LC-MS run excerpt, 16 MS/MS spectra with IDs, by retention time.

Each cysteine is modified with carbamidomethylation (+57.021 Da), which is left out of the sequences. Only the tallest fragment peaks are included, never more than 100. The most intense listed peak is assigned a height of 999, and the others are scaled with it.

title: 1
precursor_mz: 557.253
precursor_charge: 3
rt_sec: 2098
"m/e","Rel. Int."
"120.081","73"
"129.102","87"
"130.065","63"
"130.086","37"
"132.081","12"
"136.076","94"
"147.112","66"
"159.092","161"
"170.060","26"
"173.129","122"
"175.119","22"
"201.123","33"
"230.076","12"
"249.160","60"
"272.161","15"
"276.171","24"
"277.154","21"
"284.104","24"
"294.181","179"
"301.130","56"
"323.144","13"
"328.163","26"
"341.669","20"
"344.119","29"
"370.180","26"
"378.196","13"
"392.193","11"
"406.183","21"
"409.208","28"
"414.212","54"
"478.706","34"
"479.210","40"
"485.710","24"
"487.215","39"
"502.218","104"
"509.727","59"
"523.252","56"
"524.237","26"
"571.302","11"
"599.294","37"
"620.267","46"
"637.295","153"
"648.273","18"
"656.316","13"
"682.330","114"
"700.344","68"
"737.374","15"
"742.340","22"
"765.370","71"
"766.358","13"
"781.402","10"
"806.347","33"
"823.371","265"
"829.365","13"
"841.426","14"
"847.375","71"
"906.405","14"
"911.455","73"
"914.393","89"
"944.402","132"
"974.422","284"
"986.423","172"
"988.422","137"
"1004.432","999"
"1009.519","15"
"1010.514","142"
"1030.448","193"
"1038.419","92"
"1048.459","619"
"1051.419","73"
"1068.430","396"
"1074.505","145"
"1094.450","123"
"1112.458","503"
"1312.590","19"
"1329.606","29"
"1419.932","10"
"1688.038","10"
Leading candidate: LYHGQTM(+15.99)WNNDFK
How sure: near certain
Neutral mass: 1668.737 Da
Ion assignments: imm. F (120.081), y1-H2O (129.102), y1-NH3 (130.086), imm. Y (136.076), y1 (147.112), imm. W (159.092), a2 (249.160), y2-H2O (276.171), b2 (277.154), y2 (294.181), int. HGQ (323.144), b6-H2O²⁺ (341.669), int. NND (344.119), y3 (409.208), b3 (414.212), y7²⁺ (485.710), y4 (523.252), a5 (571.302), b5 (599.294), y5-NH3 (620.267), y5 (637.295), b6-H2O (682.330), b6 (700.344), y6-NH3 (806.347), y6 (823.371), b7-H2O (829.365), b7 (847.375), y7-CH4SO (906.405)

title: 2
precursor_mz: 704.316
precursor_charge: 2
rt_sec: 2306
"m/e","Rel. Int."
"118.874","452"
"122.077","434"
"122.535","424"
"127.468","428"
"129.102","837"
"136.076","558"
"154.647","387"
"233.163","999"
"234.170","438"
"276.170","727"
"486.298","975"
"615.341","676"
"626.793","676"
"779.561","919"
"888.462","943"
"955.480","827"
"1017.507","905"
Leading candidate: NEM(+15.99)ECLETPLR
How sure: very likely
Neutral mass: 1406.617 Da
Ion assignments: y4 (486.298), y5 (615.341), y7 (888.462), y8 (1017.507)

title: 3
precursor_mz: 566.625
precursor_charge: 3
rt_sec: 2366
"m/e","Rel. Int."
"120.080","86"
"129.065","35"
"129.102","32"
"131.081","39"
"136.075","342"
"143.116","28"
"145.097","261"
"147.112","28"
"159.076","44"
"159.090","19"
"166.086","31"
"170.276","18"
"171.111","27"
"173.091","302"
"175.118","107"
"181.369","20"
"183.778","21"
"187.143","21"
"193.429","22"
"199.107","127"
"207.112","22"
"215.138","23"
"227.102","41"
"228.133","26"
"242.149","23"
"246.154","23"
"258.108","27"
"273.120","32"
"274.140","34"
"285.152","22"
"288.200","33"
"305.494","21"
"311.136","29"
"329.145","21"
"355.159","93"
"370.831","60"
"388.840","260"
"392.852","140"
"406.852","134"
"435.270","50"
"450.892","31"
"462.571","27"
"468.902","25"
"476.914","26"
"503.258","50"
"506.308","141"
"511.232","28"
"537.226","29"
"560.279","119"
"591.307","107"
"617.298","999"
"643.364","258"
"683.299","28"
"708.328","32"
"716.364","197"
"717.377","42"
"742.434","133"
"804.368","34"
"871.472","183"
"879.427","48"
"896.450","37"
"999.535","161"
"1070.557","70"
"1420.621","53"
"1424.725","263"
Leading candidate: TATPEQAQEVHAFIR
How sure: near certain
Neutral mass: 1696.853 Da
Ion assignments: imm. F (120.080), a2 (145.097), b2 (173.091), y1 (175.118), b3 (274.140), y2 (288.200), int. EQA-H2O (311.136), int. EQA (329.145), int. PEQ (355.159), y3 (435.270), y4 (506.308), y10-NH3²⁺ (591.307), y5 (643.364), int. PEQAQE (683.299), y6 (742.434), y7 (871.472), y8 (999.535), y9 (1070.557), y12 (1424.725)

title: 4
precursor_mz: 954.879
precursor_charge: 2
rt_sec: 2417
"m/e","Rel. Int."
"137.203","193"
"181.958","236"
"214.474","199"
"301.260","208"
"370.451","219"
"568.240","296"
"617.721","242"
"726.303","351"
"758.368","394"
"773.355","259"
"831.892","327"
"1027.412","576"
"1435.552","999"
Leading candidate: NSSGQTCFWDSASSSCK
How sure: very likely
Neutral mass: 1907.743 Da
Ion assignments: y5 (568.240), y7 (726.303), y9 (1027.412), y12 (1435.552)

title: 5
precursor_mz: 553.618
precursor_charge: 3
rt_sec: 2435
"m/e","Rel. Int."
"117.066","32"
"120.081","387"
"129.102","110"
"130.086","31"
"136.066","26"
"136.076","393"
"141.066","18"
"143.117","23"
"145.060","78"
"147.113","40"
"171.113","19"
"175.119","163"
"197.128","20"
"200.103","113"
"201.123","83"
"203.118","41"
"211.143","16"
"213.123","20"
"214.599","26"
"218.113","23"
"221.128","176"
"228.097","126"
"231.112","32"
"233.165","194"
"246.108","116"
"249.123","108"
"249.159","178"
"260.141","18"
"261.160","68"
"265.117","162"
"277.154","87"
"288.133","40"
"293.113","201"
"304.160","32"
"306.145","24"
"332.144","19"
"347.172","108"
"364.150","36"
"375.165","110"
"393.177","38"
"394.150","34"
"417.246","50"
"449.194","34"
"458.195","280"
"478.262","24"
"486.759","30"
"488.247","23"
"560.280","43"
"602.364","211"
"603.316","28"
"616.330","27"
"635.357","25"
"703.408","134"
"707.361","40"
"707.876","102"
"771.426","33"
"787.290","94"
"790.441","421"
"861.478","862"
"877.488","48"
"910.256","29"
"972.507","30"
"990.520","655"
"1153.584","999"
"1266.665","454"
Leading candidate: SGTFIYEASTGKLER
How sure: near certain
Neutral mass: 1657.832 Da
Ion assignments: a2 (117.066), imm. F (120.081), imm. Y (136.076), b2 (145.060), y1 (175.119), a3 (218.113), int. TF-CO (221.128), b3-H2O (228.097), int. TF-H2O (231.112), int. FI-CO (233.165), b3 (246.108), int. TF (249.123), int. IY-CO (249.159), int. FI (261.160), int. YE-CO (265.117), int. IY (277.154), int. GTF-H2O (288.133), int. YE (293.113), y2 (304.160), int. GTF (306.145), int. YEA (364.150), b4-H2O (375.165), b4 (393.177), y3 (417.246), y9-H2O²⁺ (486.759), b5-H2O (488.247), y5 (602.364), y6 (703.408), y7 (790.441), y8 (861.478), y9-H2O (972.507), y9 (990.520), y10 (1153.584), y11 (1266.665)

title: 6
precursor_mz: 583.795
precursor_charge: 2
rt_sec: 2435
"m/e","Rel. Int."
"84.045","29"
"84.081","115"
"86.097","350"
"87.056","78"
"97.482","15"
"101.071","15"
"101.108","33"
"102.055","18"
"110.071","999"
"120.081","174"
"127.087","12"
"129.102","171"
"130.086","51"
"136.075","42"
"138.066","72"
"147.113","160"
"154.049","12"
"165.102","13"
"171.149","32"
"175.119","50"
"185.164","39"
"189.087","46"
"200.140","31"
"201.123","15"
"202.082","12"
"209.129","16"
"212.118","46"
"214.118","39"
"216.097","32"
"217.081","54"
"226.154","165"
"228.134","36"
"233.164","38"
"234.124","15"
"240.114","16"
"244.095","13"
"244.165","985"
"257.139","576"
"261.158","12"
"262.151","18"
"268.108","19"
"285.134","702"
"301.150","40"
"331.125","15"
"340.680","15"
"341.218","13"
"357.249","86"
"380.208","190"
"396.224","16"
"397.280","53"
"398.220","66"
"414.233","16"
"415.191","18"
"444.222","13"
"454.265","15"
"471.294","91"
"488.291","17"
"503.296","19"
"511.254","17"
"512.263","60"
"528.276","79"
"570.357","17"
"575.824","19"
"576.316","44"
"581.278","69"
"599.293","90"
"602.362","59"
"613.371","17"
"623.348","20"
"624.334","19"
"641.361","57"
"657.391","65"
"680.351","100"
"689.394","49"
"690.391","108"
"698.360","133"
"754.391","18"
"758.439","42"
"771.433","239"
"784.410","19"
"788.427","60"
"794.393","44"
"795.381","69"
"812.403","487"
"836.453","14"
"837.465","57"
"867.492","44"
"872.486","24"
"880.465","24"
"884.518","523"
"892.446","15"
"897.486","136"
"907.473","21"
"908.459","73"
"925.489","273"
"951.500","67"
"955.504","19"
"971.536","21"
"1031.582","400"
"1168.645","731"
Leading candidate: SENFSVQLSR
How sure: very likely
Neutral mass: 1165.575 Da
Ion assignments: imm. E-H2O (84.045), imm. L/I (86.097), imm. N (87.056), imm. Q (101.071), imm. E (102.055), imm. F (120.081), y1 (175.119), a2 (189.087), b2 (217.081), y2 (262.151), b3 (331.125), y4 (503.296), y5 (602.362), y6 (689.394)

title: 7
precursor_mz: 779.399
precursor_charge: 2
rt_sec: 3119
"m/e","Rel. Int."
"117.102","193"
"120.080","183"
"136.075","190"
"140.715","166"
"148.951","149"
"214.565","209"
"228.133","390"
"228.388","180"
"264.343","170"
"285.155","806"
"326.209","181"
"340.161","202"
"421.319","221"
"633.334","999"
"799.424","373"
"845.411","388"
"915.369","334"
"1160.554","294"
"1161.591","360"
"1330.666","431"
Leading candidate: VQGIDVTPDPQNFK
How sure: very likely
Neutral mass: 1556.783 Da
Ion assignments: imm. F (120.080), b2 (228.133), b3 (285.155), int. PQN (340.161), y5 (633.334), y7 (845.411), y10 (1160.554), y12 (1330.666)

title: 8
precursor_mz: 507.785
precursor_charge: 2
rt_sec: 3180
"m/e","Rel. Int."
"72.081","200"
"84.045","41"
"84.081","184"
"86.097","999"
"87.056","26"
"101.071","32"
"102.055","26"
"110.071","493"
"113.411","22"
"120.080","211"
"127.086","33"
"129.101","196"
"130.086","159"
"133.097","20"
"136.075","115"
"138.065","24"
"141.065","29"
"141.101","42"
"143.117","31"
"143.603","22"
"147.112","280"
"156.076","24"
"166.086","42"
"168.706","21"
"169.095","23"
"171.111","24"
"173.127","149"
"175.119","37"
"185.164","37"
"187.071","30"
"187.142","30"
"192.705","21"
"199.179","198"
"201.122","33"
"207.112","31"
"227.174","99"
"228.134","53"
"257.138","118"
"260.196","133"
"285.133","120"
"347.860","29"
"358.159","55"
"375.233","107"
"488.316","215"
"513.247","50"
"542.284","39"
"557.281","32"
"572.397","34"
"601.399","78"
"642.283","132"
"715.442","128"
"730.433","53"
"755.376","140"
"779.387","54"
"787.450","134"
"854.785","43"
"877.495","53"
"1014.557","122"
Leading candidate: HFIDELLK
How sure: near certain
Neutral mass: 1013.555 Da
Ion assignments: imm. E-H2O (84.045), imm. K-NH3 (84.081), imm. L/I (86.097), imm. E (102.055), imm. H (110.071), imm. F (120.080), y1-H2O (129.101), y1-NH3 (130.086), y1 (147.112), int. LL-CO (199.179), int. LL (227.174), a2 (257.138), y2 (260.196), b2 (285.133), int. IDE (358.159), b4 (513.247), b5 (642.283), y6 (730.433), b6 (755.376), y7 (877.495), parent (1014.557)
Probably mixed in: ADLNIIISR (2+, m/z 507.80): y1 (175.119), b2 (187.071), y3 (375.233), y4 (488.316), y5 (601.399), y6 (715.442)

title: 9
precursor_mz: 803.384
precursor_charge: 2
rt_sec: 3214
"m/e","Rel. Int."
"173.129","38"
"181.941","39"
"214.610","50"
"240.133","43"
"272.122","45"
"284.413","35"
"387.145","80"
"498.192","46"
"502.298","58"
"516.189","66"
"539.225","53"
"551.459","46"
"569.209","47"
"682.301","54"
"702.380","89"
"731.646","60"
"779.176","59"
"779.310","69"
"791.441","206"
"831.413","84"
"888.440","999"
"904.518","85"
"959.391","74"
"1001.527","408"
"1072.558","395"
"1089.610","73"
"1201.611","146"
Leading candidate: DSTTEALGEAEVEVR
How sure: near certain
Neutral mass: 1604.753 Da
Ion assignments: b4-H2O (387.145), y4 (502.298), b5-H2O (516.189), y6 (702.380), y7 (831.413), y8 (888.440), y9 (1001.527), y10 (1072.558), y11 (1201.611)

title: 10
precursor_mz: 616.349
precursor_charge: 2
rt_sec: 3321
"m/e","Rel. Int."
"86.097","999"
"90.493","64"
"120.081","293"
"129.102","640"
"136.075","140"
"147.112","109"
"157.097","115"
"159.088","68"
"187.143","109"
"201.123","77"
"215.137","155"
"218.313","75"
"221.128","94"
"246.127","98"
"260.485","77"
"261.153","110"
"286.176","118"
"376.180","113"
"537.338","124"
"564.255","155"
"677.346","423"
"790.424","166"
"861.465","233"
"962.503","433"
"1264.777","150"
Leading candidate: GVLTAIITSDNK
How sure: near certain
Neutral mass: 1230.683 Da
Ion assignments: imm. L/I (86.097), a2 (129.102), y1 (147.112), b2 (157.097), int. LT-CO (187.143), int. LT (215.137), y2 (261.153), int. LTA (286.176), y3 (376.180), b6-H2O (537.338), y5 (564.255), y6 (677.346), y7 (790.424), y8 (861.465), y9 (962.503)

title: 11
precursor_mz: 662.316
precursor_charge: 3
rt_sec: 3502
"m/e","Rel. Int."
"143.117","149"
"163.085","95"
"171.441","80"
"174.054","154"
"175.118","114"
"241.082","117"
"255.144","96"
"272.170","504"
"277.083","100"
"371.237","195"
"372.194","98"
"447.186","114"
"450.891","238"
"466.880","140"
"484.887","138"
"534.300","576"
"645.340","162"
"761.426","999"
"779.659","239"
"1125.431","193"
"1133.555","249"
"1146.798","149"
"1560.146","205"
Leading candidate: AVM(+15.99)EYEEQEVVQYVPR
How sure: very likely
Neutral mass: 1983.926 Da
Ion assignments: a2 (143.117), y1 (175.118), y2-NH3 (255.144), y2 (272.170), int. M(+15.99)E (277.083), y3 (371.237), b4 (447.186), y4 (534.300), y6 (761.426), b9 (1125.431)

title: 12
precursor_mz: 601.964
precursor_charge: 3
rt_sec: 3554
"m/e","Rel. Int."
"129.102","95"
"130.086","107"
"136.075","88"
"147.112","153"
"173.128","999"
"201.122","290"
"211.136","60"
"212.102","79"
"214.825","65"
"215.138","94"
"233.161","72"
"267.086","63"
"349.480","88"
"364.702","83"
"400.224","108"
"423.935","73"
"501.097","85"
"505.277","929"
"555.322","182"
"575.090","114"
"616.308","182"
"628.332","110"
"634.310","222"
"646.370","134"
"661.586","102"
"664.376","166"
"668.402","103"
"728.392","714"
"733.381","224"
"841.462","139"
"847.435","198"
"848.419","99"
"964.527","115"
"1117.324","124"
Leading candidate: SITDPDSAGLNVEPNFK
How sure: very likely
Neutral mass: 1802.870 Da
Ion assignments: y1-H2O (129.102), y1-NH3 (130.086), y1 (147.112), a2 (173.128), b2 (201.122), int. PN (212.102), int. IT (215.138), y4 (505.277), y5-H2O (616.308), y5 (634.310), y6 (733.381), y7 (847.435)

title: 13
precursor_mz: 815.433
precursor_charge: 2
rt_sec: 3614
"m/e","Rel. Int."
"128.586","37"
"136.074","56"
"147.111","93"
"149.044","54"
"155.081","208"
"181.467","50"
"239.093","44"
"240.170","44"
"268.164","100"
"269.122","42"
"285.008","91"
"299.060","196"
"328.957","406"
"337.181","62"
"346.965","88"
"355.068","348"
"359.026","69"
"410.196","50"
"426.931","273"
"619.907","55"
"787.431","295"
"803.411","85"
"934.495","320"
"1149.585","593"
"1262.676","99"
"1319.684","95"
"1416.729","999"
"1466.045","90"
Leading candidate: VNPGISQFGDNIAGIK
How sure: very likely
Neutral mass: 1628.851 Da
Ion assignments: y1 (147.111), int. PG (155.081), int. PGI (268.164), int. NPG (269.122), y8 (787.431), y9 (934.495), y11 (1149.585), y12 (1262.676), y13 (1319.684), y14 (1416.729)

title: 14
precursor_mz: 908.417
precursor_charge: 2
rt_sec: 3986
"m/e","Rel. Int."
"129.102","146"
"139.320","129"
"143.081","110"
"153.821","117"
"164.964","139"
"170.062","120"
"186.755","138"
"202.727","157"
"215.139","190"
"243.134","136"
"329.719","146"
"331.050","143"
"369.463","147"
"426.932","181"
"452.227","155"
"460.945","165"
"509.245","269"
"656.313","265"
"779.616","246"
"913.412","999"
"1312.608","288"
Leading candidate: ELFDNGNIEQFGGGYR
How sure: very likely
Neutral mass: 1814.819 Da
Ion assignments: a2 (215.139), b2 (243.134), y4 (452.227), y5 (509.245), y6 (656.313), y8 (913.412)

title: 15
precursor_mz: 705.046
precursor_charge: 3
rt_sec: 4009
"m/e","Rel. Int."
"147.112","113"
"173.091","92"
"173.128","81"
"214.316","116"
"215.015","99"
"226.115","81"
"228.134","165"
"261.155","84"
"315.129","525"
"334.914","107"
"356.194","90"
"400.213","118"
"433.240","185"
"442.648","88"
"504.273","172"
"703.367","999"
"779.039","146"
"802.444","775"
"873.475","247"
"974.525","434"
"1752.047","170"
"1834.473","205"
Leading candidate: AENLQGVISVQTAVAQAATNK
How sure: very likely
Neutral mass: 2112.116 Da
Ion assignments: y1 (147.112), a2 (173.091), int. NL (228.134), y2 (261.155), b3 (315.129), int. NLQ (356.194), y4 (433.240), y5 (504.273), y7 (703.367), y8 (802.444), y9 (873.475), y10 (974.525)

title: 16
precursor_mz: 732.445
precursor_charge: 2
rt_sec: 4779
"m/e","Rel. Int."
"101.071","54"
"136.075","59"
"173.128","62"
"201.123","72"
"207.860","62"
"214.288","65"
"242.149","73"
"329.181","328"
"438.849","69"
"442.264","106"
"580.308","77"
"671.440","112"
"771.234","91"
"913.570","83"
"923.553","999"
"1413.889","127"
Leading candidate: SLQIVPAPAVDLLK
How sure: very likely
Neutral mass: 1462.875 Da
Ion assignments: imm. Q (101.071), a2 (173.128), b2 (201.123), int. LQ (242.149), b3 (329.181), b4 (442.264), y9 (923.553)

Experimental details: Organism(s): Paramecium tetraurelia. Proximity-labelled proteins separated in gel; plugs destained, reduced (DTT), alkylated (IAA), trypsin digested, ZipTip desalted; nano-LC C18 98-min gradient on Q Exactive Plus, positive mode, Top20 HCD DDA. Proteolytic enzyme: trypsin.